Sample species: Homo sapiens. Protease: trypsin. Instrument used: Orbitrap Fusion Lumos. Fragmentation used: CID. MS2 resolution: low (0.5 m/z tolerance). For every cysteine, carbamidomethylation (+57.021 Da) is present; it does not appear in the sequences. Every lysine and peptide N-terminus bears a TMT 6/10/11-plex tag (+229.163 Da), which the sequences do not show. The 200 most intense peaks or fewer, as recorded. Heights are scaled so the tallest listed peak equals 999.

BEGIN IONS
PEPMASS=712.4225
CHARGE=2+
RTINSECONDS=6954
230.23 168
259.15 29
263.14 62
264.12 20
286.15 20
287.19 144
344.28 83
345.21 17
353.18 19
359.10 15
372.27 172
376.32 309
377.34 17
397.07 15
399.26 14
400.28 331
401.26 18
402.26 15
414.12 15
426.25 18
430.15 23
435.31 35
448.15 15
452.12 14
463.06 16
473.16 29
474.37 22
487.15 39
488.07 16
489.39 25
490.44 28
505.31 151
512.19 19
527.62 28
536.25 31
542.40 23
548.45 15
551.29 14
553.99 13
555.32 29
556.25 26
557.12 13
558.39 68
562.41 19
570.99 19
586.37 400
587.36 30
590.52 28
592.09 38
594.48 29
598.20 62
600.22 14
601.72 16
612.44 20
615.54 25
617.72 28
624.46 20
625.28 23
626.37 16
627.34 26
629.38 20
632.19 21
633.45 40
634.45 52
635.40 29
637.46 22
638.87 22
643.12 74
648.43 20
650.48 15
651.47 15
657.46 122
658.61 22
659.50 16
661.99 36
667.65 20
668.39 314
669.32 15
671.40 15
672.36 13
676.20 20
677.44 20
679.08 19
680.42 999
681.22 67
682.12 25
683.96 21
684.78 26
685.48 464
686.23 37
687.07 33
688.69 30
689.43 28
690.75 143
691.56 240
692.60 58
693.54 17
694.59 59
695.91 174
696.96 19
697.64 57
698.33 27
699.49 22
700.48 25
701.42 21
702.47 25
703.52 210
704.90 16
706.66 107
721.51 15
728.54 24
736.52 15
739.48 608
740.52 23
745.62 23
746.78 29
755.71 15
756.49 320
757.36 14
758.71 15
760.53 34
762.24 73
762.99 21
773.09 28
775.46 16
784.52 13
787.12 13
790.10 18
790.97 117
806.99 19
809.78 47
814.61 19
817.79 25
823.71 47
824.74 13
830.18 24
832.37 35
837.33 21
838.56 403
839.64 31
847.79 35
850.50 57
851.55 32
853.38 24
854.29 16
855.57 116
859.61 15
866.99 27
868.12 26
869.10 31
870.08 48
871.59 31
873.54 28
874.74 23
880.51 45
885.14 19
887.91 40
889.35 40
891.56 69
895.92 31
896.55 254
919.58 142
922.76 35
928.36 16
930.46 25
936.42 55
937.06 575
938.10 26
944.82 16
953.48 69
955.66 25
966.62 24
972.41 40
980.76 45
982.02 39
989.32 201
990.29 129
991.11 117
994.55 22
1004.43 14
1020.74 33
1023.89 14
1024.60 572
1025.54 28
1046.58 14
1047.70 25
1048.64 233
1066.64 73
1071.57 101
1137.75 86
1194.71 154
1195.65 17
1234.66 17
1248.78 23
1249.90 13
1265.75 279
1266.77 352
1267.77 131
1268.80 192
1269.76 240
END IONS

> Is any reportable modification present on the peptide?
No modifications to list.

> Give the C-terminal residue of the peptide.
K (lysine).

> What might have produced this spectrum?
GIWVAYEK
Confidence: near certain, 99%

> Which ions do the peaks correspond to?
739.48	y4+
1024.60	y6+
685.48	b4+
838.56	y5+
586.37	b3+
400.28	b2+
756.49	b5+
668.39	y3+
376.32	y1+
1048.64	b7+
703.52	precursor-H2O++
372.27	a2+
505.31	y2+
287.19	b1+
919.58	b6+
657.46	a4+
1137.75	y7+
558.39	a3+
839.64	y5+ isotope
587.36	b3+ isotope
1025.54	y6+ isotope
740.52	y4+ isotope
401.26	b2+ isotope
377.34	y1+ isotope
669.32	y3+ isotope
757.36	b5+ isotope

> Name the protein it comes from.
Beta/gamma crystallin domain-containing protein 1 (CRYBG1, Q9Y4K1), residues 1679 to 1686.

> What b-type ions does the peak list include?
b1, b2, b3, b4, b5, b6 and b7.

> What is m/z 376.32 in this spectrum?
For m/z 376.32, the assignment is y1+: the last residue (K), charge 1+.

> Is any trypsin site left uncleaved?
No, none.